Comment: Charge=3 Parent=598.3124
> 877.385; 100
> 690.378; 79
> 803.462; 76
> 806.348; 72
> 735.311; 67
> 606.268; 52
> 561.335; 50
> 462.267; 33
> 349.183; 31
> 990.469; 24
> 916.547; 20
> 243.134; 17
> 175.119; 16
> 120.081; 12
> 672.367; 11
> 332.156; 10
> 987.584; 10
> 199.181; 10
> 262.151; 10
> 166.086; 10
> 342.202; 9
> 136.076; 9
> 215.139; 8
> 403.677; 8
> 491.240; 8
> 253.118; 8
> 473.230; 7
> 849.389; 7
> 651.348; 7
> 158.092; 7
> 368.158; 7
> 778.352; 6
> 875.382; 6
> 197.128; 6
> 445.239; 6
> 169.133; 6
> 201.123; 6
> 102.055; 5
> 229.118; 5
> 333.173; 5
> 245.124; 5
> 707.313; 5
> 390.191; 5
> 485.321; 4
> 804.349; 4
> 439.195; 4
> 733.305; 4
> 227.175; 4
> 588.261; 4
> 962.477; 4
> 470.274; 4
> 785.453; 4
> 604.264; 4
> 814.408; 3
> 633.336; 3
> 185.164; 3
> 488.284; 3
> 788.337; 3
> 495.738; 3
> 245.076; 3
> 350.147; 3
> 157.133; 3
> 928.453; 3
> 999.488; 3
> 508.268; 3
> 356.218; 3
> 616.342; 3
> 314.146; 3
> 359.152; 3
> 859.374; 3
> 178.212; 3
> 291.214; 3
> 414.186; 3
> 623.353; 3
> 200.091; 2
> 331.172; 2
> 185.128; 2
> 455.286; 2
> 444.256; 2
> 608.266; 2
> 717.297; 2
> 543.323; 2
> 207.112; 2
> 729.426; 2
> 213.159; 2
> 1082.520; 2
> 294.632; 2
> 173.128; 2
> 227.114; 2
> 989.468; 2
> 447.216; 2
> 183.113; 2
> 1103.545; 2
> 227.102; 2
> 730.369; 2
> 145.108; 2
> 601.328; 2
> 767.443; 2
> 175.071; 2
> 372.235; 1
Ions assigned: {"imm. E": 102.055, "cleaved tag": 145.108, "internal-AI-CO": 157.133, "y1-NH3": 158.092, "internal-LS-CO": 173.128, "internal-SS": 175.071, "y1": 175.119, "internal-LS-H2O": 183.113, "internal-AI": 185.128, "internal-VL-CO": 185.164, "internal-II-CO": 199.181, "internal-LS": 201.123, "internal-VL": 213.159, "internal-IE-CO": 215.139, "internal-II": 227.175, "internal-EV": 229.118, "internal-IE": 243.134, "internal-DE": 245.076, "y2-NH3": 245.124, "y2": 262.151, "y3-H2O": 331.172, "y3-NH3": 332.156, "b2": 333.173, "internal-IEV": 342.202, "y3": 349.183, "internal-IIE": 356.218, "b3": 390.191, "y4-H2O": 444.256, "y4-NH3": 445.239, "internal-IIEV": 455.286, "y4": 462.267, "b4-H2O": 473.230, "b4": 491.240, "y5-H2O": 543.323, "y5": 561.335, "b5-H2O": 588.261, "b5": 606.268, "y6-H2O": 672.367, "y6": 690.378, "a6": 707.313, "b6-H2O": 717.297, "b6": 735.311, "a7": 778.352, "y7-H2O": 785.453, "b7-H2O": 788.337, "y7": 803.462, "b7": 806.348, "a8": 849.389, "b8-H2O": 859.374, "b8": 877.385, "y8": 916.547, "a9": 962.477, "y9": 987.584, "b9": 990.469, "b10": 1103.545}
Suggested sequence: (itraq4)-GMGTDEAAIIEVLSSR, probability 99%
PTMs: an iTRAQ 4-plex tag on the N-terminus
Elemental formula: C72[13C]3H129N20[15N]O27S
Calculated monoisotopic mass: 1791.9158 Da
Precursor mass error: -0.3 ppm
Matched intensity: 83%
Bonds covered: 14 of 15
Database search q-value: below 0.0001
Protein's organism: Mus musculus

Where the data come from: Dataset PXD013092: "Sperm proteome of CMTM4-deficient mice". Source organism: Mus musculus. Sample conditions: material: sperm; itraq mix: Cmtm4 knockout and wild type. Enzymatic digestion was performed using trypsin. Data acquired on Q Exactive.